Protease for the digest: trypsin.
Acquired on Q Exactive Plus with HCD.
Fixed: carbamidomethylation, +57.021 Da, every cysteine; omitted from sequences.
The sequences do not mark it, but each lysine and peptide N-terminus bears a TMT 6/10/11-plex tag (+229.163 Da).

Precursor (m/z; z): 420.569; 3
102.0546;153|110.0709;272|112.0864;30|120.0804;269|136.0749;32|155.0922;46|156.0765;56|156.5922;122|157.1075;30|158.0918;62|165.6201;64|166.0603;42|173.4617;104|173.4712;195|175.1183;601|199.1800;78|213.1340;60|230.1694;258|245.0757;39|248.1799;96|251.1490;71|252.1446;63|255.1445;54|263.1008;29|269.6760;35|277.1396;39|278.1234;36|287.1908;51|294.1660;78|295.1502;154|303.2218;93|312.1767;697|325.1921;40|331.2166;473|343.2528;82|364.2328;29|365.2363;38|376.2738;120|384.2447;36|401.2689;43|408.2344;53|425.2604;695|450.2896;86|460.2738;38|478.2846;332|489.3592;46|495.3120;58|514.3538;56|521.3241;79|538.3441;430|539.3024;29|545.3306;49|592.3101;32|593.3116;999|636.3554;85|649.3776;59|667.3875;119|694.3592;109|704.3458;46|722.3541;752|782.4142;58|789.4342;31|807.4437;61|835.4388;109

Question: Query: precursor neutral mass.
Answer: 1258.685 Da, calculated as (m/z − 1.00728) × 3.

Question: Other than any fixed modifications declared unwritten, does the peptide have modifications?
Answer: Yes, the peptide has deamidation on N3.

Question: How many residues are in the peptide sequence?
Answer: Residues: 8.

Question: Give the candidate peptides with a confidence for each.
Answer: TFN[Deamidated]ELIHR [0.99]

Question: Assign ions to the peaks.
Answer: 175.12 (y1), 312.18 (y2), 156.59 (y2 2+), 425.26 (y3), 213.13 (y3 2+), 538.34 (y4), 269.68 (y4 2+), 667.39 (y5), 782.41 (y6), 331.22 (b1), 478.28 (b2), 593.31 (b3), 722.35 (b4), 835.44 (b5), 157.11 (y1-H2O), 158.09 (y1-NH3), 294.17 (y2-H2O), 295.15 (y2-NH3), 408.23 (y3-NH3), 649.38 (y5-H2O), 325.19 (y5-H2O 2+), 460.27 (b2-H2O), 704.35 (b4-H2O), 303.22 (a1), 450.29 (a2), 694.36 (a4), 807.44 (a5), 245.08 (int(N[Deamidated]E)), 251.15 (int(IH)), 263.10 (int(FN[Deamidated])), 364.23 (int(LIH)), 102.05 (imm E), 110.07 (imm H), 112.09 (imm R-NH3), 120.08 (imm F), 230.17 (cleaved tag)

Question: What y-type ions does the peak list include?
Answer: y1, y2, y3, y4, y5 and y6.